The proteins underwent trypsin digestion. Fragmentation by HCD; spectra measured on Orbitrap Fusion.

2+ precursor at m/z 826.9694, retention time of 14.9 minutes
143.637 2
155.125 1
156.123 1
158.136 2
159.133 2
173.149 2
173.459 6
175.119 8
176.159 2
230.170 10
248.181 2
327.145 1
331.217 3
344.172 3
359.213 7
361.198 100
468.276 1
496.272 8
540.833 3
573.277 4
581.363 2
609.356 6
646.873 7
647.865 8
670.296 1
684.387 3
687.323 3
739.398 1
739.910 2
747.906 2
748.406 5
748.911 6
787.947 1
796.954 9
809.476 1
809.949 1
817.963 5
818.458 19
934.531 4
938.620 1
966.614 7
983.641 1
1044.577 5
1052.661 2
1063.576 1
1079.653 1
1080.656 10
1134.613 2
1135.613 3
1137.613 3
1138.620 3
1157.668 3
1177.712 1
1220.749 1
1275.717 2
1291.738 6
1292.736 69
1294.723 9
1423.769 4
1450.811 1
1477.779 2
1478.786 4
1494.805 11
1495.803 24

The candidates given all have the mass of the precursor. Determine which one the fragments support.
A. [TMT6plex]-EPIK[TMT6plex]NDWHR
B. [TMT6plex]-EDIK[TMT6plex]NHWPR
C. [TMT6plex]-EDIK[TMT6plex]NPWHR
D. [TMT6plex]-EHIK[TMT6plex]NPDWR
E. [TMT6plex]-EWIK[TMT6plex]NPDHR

(D)

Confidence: 99%
Ion assignments: 175.12 = y1, 361.20 = y2, 573.28 = y4, 687.32 = y5, 1044.58 = y6, 1157.67 = y7, 1294.72 = y8, 647.87 = y8++, 359.21 = b1, 496.27 = b2, 609.36 = b3, 966.61 = b4, 1080.66 = b5, 540.83 = b5++, 1177.71 = b6, 1292.74 = b7, 646.87 = b7++, 739.91 = b8++, 344.17 = y2-NH3, 670.30 = y5-NH3, 1275.72 = b7-NH3, 331.22 = a1, 468.28 = a2, 581.36 = a3, 938.62 = a4, 1052.66 = a5, 817.96 = prec-H2O++, 818.46 = prec-NH3++, 684.39 = internal K[TMT6plex]NPD, 230.17 = tag ion